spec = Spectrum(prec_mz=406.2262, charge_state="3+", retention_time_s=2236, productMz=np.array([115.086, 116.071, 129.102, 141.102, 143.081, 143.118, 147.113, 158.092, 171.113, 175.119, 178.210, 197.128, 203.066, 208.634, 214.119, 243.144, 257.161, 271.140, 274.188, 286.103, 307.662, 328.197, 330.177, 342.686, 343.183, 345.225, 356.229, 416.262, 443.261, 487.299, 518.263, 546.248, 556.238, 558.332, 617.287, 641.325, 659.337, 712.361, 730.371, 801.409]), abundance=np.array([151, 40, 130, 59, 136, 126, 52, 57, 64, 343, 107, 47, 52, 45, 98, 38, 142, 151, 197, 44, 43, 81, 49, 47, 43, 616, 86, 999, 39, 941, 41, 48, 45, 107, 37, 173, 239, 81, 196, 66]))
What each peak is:
| m/z | ion |
|---|---|
| 175.119 | y1 |
| 274.188 | y2 |
| 345.225 | y3 |
| 416.262 | y4 |
| 208.634 | y4 2+ |
| 487.299 | y5 |
| 558.332 | y6 |
| 356.229 | b2 |
| 443.261 | b3 |
| 659.337 | b5 |
| 730.371 | b6 |
| 801.409 | b7 |
| 158.092 | y1-NH3 |
| 257.161 | y2-NH3 |
| 328.197 | y3-NH3 |
| 641.325 | b5-H2O |
| 712.361 | b6-H2O |
| 115.086 | internal AA-CO |
| 143.081 | internal AA |
| 143.118 | internal AV-CO |
| 171.113 | internal AV |
| 203.066 | internal SD |
| 214.119 | internal AAA |
| 330.177 | internal K[GG]S |
| 546.248 | internal K[GG]SDT |
Peptide call: LK[GG]SDTAAAAVR
Certainty: 0.99
Close rivals: nothing close
Precursor error: -0.3 ppm
Explained intensity: 85%
Backbone bonds with an ion: 8 of 10
Protein match: Ubiquitin-like modifier-activating enzyme 1 (UBA1, P22314)
Position in protein: 527-537

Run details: The sample was sourced from Homo sapiens. Digestion of the proteins employed trypsin. Fragmentation by HCD; spectra measured on Orbitrap Fusion Lumos.